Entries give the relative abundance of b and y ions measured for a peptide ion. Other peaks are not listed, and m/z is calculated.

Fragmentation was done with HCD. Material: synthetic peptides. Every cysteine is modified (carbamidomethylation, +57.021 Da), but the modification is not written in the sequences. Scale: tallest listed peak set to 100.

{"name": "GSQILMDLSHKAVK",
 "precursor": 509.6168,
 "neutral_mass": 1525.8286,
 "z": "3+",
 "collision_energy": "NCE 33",
 "productMz": [571.324,514.781,627.866,897.515,1028.556,669.404,273.119,449.261,147.113,391.748,145.061,782.488,582.372,445.313,317.218,386.203,246.181,1141.640,335.206,691.895,291.690,499.287],
 "int": [100,80,50,47,38,35,28,28,26,24,23,20,17,15,11,11,10,9,8,5,4,4],
 "ann": ["y10^2+","y9^2+","y11^2+","y8","y9","y6","b3","y8^2+","y1","y7^2+","b2","y7","y5","y4","y3","b4","y2","y10","y6^2+","y12^2+","y5^2+","b5"]}

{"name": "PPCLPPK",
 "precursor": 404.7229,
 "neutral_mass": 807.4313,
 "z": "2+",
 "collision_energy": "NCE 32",
 "productMz": [468.228,341.218,711.386,244.166,356.197,355.143,565.280,147.113,454.302,614.333,195.113],
 "int": [100,63,31,23,23,16,11,9,7,7,4],
 "ann": ["b4","y3","y6","y2","y6^2+","b3","b5","y1","y4","y5","b2"]}

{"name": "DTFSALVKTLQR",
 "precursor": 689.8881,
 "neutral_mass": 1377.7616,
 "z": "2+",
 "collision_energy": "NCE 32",
 "productMz": [645.404,744.473,581.851,857.557,517.309,1015.626,508.317,928.594,632.375,217.082,635.304,175.119,464.801,522.219,451.182,416.262,1162.694,364.150,429.282,303.178,372.740,734.372,963.515],
 "int": [100,92,65,65,52,48,43,40,30,27,22,20,20,20,18,12,12,10,10,8,5,5,2],
 "ann": ["y5","y6","y10^2+","y7","y4","y9","y9^2+","y8","y11^2+","b2","b6","y1","y8^2+","b5","b4","y3","y10","b3","y7^2+","y2","y6^2+","b7","b9"]}

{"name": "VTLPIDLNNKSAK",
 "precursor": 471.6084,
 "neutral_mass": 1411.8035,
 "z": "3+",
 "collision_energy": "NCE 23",
 "productMz": [550.309,606.851,657.375,201.123,501.783,889.474,387.727,598.338,1099.611,445.241],
 "int": [100,67,31,14,3,3,2,2,2,1],
 "ann": ["y10^2+","y11^2+","y12^2+","b2","y9^2+","y8","y7^2+","b11^2+","y10","y8^2+"]}

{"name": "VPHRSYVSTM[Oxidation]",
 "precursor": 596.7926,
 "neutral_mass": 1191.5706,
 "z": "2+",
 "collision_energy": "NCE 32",
 "productMz": [166.053,547.258,267.101,839.452,740.384,498.732,996.457,354.133,926.484,370.696,197.128,859.398,1027.532,1093.510,420.230,334.187,463.746,453.201,490.288,577.320,514.270],
 "int": [100,57,48,44,39,23,23,19,17,14,11,11,11,9,8,5,5,4,3,3,2],
 "ann": ["y1","y9^2+","y2","b7","b6","y8^2+","y8","y3","b8","b6^2+","b2","y7","b9","y9","b7^2+","b3","b8^2+","y4","b4","b5","b9^2+"]}

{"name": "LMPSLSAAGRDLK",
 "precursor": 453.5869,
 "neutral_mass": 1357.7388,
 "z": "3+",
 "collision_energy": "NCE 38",
 "productMz": [817.453,1017.569,730.421,659.383,260.197,930.537,147.113,588.346,409.230,245.132,557.814,509.288,365.714,375.224,465.772,330.195],
 "int": [100,49,40,38,34,30,23,19,12,10,8,7,4,4,4,1],
 "ann": ["y8","y10","y7","y6","y2","y9","y1","y5","y8^2+","b2","y11^2+","y10^2+","y7^2+","y3","y9^2+","y6^2+"]}

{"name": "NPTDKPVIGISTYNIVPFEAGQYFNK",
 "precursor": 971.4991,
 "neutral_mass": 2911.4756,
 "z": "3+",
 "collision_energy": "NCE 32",
 "productMz": [1200.568,1299.637,600.788,827.405,756.367,1035.583,750.888,807.430,956.447,571.287,865.478,518.295,212.103,752.394,922.499,1103.516,556.273,261.156,408.224,428.178,1122.615,693.867,1500.769,561.811,1223.663,1526.764,147.113,699.346,1386.726,1412.721,313.151,461.753,612.335,939.457,1613.853,1712.922,327.166,653.325],
 "int": [100,23,18,15,14,14,13,13,13,11,11,9,8,8,8,8,7,6,6,6,6,5,5,4,4,4,3,3,3,3,2,2,2,2,2,2,1,1],
 "ann": ["y10","y11","y10^2+","y7","y6","b10","b14^2+","b15^2+","y8","y4","b8","b10^2+","b2","b7","b9","y9","b5","y2","y3","b4","b11","b13^2+","b14","b11^2+","b12","y13","y1","y5","b13","y12","b3","b9^2+","b12^2+","y16^2+","b15","b16","b6^2+","b6"]}

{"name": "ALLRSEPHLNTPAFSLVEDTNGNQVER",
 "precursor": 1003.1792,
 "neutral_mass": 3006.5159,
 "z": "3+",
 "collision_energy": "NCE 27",
 "productMz": [1161.513,1260.582,566.317,616.841,817.936,700.886,452.754,670.388,924.012,1032.470,774.420,917.444,874.478,1460.698,1232.675,1775.856,988.534,904.500,888.432,1373.666,1017.584,509.296,816.396,1046.047,1607.766,702.353,1131.627,1169.575,175.119,304.162,1678.803,767.441,665.367,1153.592,1239.125,1876.904,1990.947,454.314,1096.571],
 "int": [100,78,66,64,55,54,53,52,48,48,46,43,37,37,34,33,31,29,27,27,26,25,21,21,20,17,17,17,12,12,11,8,7,7,6,6,6,5,5],
 "ann": ["y10","y11","b10^2+","b11^2+","b15^2+","b13^2+","b8^2+","b6","b17^2+","y9","b14^2+","y8","b16^2+","y13","b11","y16","b18^2+","b8","y16^2+","y12","b9","b9^2+","y7","b19^2+","y14","y6","b10","y21^2+","y1","y2","y15","b7","b12^2+","b21^2+","b23^2+","y17","y18","b4","b20^2+"]}

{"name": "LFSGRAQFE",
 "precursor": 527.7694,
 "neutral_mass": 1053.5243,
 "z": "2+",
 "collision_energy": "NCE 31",
 "productMz": [794.379,148.060,941.448,261.160,760.410,295.129,707.347,907.478,632.352,471.227,348.192,380.709,561.314],
 "int": [100,25,21,15,13,11,9,4,3,2,1,1,1],
 "ann": ["y7","y1","y8","b2","b7","y2","y6","b8","b6","y8^2+","b3","b7^2+","b5"]}

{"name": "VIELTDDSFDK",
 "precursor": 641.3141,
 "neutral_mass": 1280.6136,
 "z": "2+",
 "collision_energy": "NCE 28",
 "productMz": [1069.468,827.342,213.160,940.426,342.202,726.294,611.267,496.240,1182.552,409.208,262.140,414.175,147.113,455.286,591.780],
 "int": [100,44,43,42,21,15,12,11,9,5,4,3,2,2,2],
 "ann": ["y9","y7","b2","y8","b3","y6","y5","y4","y10","y3","y2","y7^2+","y1","b4","y10^2+"]}

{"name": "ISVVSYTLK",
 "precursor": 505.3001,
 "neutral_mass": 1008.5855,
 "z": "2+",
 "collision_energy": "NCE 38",
 "productMz": [896.509,710.408,611.340,201.123,147.113,809.477,361.245,260.197,524.308,300.192],
 "int": [100,90,75,61,55,55,32,28,17,3],
 "ann": ["y8","y6","y5","b2","y1","y7","y3","y2","y4","b3"]}